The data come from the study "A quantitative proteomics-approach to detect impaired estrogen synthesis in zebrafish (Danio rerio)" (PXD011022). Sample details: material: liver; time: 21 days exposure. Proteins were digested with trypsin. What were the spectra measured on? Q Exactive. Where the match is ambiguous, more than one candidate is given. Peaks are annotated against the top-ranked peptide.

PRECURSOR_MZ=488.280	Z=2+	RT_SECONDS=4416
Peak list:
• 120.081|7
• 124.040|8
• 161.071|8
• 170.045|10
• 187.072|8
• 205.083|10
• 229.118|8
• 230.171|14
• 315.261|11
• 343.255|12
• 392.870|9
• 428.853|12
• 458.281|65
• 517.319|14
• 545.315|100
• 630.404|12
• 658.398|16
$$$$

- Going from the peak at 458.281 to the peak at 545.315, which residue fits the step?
  For a gap of 87.034, the match is serine (S), with residue mass 87.032.

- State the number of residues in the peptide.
  Its length is 7 residues.

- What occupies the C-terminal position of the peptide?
  Alanine (A)

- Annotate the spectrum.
  y2 +DA 205.083
b1 +(+229.16)-I 343.255
b2 +D 458.281
b3 +S 545.315
b4 +L 658.398
y2-H2O 187.072
a1 315.261
a3 517.319
a4 630.404
int LD 229.118
cleaved tag 230.171

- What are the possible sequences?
  (+229.16)-IDSLLDA (95%)

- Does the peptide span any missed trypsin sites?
  No, none.